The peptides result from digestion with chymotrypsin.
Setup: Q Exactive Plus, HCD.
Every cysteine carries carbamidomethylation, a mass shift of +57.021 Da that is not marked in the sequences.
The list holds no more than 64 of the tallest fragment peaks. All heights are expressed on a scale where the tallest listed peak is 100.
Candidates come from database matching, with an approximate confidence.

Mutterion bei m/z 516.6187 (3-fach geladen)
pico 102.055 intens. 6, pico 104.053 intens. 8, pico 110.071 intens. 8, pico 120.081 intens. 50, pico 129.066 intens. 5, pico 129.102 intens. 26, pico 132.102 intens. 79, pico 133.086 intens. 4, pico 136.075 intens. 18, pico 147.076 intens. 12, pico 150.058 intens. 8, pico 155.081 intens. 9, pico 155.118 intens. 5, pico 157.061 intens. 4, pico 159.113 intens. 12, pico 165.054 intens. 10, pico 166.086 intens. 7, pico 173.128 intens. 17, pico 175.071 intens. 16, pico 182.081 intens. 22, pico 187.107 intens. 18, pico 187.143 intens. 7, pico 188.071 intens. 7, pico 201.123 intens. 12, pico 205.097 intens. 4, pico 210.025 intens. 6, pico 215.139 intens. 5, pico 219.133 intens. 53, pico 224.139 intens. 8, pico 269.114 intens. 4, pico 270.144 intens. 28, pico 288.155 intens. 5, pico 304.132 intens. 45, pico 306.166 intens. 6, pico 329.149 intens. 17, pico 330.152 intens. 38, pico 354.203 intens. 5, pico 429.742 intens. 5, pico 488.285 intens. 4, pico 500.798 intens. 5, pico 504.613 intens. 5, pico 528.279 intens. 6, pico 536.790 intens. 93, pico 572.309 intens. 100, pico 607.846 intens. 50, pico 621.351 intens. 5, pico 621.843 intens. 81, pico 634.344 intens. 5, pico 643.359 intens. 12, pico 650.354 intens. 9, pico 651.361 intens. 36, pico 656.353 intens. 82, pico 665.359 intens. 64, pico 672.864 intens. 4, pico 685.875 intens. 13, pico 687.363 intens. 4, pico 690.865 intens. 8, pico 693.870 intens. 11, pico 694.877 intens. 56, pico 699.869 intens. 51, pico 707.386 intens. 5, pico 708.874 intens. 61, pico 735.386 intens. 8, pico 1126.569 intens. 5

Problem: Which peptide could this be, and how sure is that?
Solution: TIRETTRVDAVSSL 0.99

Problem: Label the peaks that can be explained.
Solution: {"102.055": "E immonium", "132.102": "y1", "147.076": "internal-SS-CO", "157.061": "internal-SS-H2O", "159.113": "internal-VS-CO", "175.071": "internal-SS", "187.107": "internal-VS", "187.143": "a2", "201.123": "y2-H2O", "215.139": "b2", "219.133": "y2", "288.155": "y3-H2O", "306.166": "y3", "429.742": "b7^2", "528.279": "b9-NH3^2", "536.790": "b9^2", "572.309": "b10^2", "621.843": "b11^2", "656.353": "b12-H2O^2", "665.359": "b12^2", "699.869": "b13-H2O^2", "708.874": "b13^2"}

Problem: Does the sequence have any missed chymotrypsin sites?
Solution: There are none.

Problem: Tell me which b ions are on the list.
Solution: b2, b7, b9, b10, b11, b12 and b13.

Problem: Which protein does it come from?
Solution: Reticulon-3 (RTN3, O95197), residues 811 to 824.